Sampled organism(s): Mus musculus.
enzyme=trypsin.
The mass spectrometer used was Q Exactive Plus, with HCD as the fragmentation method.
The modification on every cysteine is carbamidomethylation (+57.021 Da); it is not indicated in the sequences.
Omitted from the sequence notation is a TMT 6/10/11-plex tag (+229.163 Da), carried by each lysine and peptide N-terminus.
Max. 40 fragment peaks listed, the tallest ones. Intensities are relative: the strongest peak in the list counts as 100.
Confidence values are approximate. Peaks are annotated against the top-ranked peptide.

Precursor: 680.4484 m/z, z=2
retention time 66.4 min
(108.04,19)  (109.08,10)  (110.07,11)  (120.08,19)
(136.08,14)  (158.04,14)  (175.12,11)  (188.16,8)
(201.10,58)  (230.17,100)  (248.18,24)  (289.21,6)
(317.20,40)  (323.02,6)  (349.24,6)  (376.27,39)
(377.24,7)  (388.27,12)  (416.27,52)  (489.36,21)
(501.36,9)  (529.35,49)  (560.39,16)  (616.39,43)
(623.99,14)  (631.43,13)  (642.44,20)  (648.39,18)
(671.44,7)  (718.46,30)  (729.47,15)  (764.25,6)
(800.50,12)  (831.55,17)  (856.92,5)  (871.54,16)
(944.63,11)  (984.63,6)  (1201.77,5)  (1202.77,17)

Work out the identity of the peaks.
230.17 tag ion, 289.21 a1, 317.20 b1, 376.27 y1, 388.27 a2, 416.27 b2, 489.36 y2, 501.36 a3, 529.35 b3, 560.39 y3, 631.43 y4, 642.44 b4, 671.44 precursor-18(2+), 718.46 y5, 729.47 b5, 800.50 b6, 831.55 y6, 871.54 b7, 944.63 y7, 984.63 b8

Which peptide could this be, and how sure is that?
- SVIISAALK 0.99